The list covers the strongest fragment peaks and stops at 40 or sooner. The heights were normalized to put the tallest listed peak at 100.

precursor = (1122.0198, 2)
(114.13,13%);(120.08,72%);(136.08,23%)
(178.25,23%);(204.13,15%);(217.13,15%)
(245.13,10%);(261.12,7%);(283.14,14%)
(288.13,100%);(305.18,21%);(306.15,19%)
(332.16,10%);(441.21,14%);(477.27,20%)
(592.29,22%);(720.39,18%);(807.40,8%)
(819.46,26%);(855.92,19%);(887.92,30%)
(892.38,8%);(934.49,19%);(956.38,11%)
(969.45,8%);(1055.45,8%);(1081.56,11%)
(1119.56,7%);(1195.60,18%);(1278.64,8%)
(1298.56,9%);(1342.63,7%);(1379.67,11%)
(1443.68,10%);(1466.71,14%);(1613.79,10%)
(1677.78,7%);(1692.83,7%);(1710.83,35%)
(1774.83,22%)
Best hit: GTFYPFSTM(ox)NFDVKDTATGK - 99%
PTMs: oxidation on M9 | Molecular formula: C101H147N23O33S | Precursor mass error: -0.1 ppm | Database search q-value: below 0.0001
Fragment annotation: 204.13 [y2+], 305.18 [y3+], 477.27 [y5+], 592.29 [y6+], 720.39 [y7+], 819.46 [y8+], 934.49 [y9+], 1081.56 [y10+], 1195.60 [y11+], 1342.63 [y12+], 1443.68 [y13+], 1677.78 [y15+], 1774.83 [y16+], 887.92 [y16++], 969.45 [y17++], 306.15 [b3+], 1278.64 [y12-CH4SO+], 1379.67 [y13-CH4SO+], 1466.71 [y14-CH4SO+], 1613.79 [y15-CH4SO+], 1710.83 [y16-CH4SO+], 855.92 [y16-CH4SO++], 288.13 [b3-H2O+], 217.13 [internal PF-CO], 245.13 [internal PF], 261.12 [internal YP], 332.16 [internal PFS], 120.08 [imm(F)], 136.08 [imm(Y)]

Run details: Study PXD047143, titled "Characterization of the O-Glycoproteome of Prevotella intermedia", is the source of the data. Source species: Prevotella intermedia ATCC 25611 = DSM 20706. Experimental condition: strain: ATCC 25611. Protease used: trypsin. The data come from Orbitrap Fusion Lumos.